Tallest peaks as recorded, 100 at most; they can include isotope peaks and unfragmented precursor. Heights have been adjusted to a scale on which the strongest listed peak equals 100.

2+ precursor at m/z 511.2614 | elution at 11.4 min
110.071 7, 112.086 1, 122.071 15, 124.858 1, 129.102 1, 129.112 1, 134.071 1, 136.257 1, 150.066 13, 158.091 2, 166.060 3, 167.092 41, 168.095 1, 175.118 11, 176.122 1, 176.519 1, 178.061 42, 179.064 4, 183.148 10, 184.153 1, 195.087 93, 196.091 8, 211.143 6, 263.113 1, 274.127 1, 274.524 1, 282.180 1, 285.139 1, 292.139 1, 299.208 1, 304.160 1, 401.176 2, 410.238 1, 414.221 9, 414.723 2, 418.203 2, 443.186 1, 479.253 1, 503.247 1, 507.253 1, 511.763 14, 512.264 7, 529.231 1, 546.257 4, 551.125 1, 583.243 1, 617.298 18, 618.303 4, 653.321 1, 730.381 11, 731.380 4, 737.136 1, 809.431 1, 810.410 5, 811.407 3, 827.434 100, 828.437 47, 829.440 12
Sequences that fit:
- GHPLAQNER: 99%
Molecular formula: C42H68N16O14
Calculated monoisotopic mass: 1020.5101 Da
Mass error: -1.8 ppm
Intensity explained: 79%
Order not shown by the fragments: G1-H2
Identified fragments: y(7) at 827.43 | b(2) at 195.09 | y(7) isotope at 828.44 | a(2) at 167.09 | y(5) at 617.30 | y(7) 2nd isotope at 829.44 | y(6) at 730.38 | y(1) at 175.12 | PL-CO internal at 183.15 | y(7)²⁺ at 414.22 | b(2) isotope at 196.09 | imm. H at 110.07 | PL internal at 211.14 | y(7)-NH3 at 810.41 | y(5) isotope at 618.30 | y(4) at 546.26 | y(6) isotope at 731.38 | y(7)-NH3 isotope at 811.41 | y(7)²⁺ isotope at 414.72 | y(3) at 418.20 | y(3)-NH3 at 401.18 | y(1)-NH3 at 158.09 | PLA internal at 282.18 | a(2) isotope at 168.10 | b(3) at 292.14 | PLAQ internal at 410.24 | y(2) at 304.16 | PLAQNE internal at 653.32 | y(7)-H2O at 809.43 | PL-CO internal isotope at 184.15 | y(4)-NH3 at 529.23 | b(3)-H2O at 274.13 | AQNE internal at 443.19 | imm. R-NH3 at 112.09 | imm. R at 129.11 | y(1) isotope at 176.12

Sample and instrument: The sample was obtained from Homo sapiens. The sample: run type: fraction series; strain: MHCC97H; material: cells; health: hepatocellular carcinoma; method: Q Exactive, data-dependent LC-MS/MS. Dissociation method: HCD.